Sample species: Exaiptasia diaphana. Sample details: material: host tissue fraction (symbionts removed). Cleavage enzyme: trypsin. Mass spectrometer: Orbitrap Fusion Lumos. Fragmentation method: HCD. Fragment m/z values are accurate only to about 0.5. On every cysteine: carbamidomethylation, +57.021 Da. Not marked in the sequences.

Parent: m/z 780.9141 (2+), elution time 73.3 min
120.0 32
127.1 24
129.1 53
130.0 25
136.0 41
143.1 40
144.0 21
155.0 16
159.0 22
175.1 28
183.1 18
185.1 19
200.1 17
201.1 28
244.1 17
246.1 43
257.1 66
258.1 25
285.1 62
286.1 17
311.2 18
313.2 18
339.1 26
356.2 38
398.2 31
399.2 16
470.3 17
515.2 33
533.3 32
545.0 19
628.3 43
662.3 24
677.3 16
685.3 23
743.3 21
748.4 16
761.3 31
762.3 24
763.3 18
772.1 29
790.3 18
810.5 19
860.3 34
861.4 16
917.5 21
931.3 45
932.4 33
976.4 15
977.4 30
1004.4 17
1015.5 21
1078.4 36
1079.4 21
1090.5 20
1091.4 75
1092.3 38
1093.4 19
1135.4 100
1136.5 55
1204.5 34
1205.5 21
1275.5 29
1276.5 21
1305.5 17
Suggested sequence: GPTGLGFAVVEGPGFR
Probability correct: 99%
Chemical formula: C72H109N19O20 | Error: +2.6 ppm | Share of listed intensity explained: 33% | Bond coverage: 11 of 15 | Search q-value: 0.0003 | Protein: PDZ domain-containing protein (A0A913YDA3) | Position in protein: 1436-1451 | Species: Exaiptasia diaphana | Measured neutral mass: 1559.814 Da | Order not shown by the fragments: G1-P2, G12-F15
Annotation:
m/z 120.0: imm. F
m/z 127.1: a2
m/z 155.0: b2
m/z 175.1: y1
m/z 313.2: b4
m/z 515.2: y5-H2O
m/z 533.3: y5
m/z 662.3: y6
m/z 743.3: y7-H2O or y15-H2O²⁺
m/z 761.3: y7
m/z 860.3: y8
m/z 861.4: y8 isotope
m/z 931.3: y9
m/z 932.4: y9 isotope
m/z 1078.4: y10
m/z 1079.4: y10 isotope
m/z 1135.4: y11
m/z 1136.5: y11 isotope
m/z 1305.5: y13